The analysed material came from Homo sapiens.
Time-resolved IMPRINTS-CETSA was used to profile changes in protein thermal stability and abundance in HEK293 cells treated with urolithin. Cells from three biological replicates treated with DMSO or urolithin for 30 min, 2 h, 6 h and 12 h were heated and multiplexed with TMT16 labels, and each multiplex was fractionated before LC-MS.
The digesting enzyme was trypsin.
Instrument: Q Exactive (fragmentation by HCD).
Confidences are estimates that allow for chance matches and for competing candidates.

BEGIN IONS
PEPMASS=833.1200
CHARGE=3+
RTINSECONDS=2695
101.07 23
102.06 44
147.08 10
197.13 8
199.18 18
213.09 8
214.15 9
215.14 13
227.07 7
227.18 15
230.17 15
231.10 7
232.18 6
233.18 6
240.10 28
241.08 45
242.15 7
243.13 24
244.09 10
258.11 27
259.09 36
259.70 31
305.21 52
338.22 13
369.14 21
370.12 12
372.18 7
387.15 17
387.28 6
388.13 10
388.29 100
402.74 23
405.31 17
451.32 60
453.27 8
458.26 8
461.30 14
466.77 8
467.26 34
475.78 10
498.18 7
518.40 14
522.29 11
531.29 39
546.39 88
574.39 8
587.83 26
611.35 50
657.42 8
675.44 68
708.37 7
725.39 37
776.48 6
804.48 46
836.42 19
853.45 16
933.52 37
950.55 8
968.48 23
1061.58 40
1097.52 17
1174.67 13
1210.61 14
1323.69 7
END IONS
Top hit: K(tmtpro)LEEEQIILEDQNC(cam)K(tmtpro) [probable, 95%]
Chemical formula: C95[13C]14H183N23[15N]4O36S
Bonds covered: 13 of 14
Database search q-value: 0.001
Protein match: Myosin-9 (MYH9, P35579)
Taxon: Homo sapiens
Interpreted peaks: 451.32 (y1) | 611.35 (y2) | 725.39 (y3) | 853.45 (y4) | 968.48 (y5) | 1097.52 (y6) | 1210.61 (y7) | 1323.69 (y8) | 546.39 (b2) | 675.44 (b3) | 338.22 (b3²⁺) | 804.48 (b4) | 402.74 (b4²⁺) | 933.52 (b5) | 467.26 (b5²⁺) | 1061.58 (b6) | 531.29 (b6²⁺) | 1174.67 (b7) | 587.83 (b7²⁺) | 708.37 (y3-NH3) | 836.42 (y4-NH3) | 657.42 (b3-H2O) | 458.26 (b5-H2O²⁺) | 522.29 (b6-H2O²⁺) | 405.31 (a1) | 518.40 (a2) | 776.48 (a4) | 199.18 (int. II-CO) | 214.15 (int. QI-CO) | 215.14 (int. LE-CO) | 227.18 (int. II) | 231.10 (int. EE-CO) | 240.10 (int. EQ-H2O) | 241.08 (int. EE-H2O) | 242.15 (int. QI) | 243.13 (int. LE) | 244.09 (int. DQ) | 258.11 (int. EQ) | 259.09 (int. EE) | 369.14 (int. EEQ-H2O) | 370.12 (int. EEE-H2O) | 372.18 (int. LEE) | 387.15 (int. EEQ) | 388.13 (int. EEE) | 101.07 (Q immonium) | 102.06 (E immonium) | 305.21 (intact tag)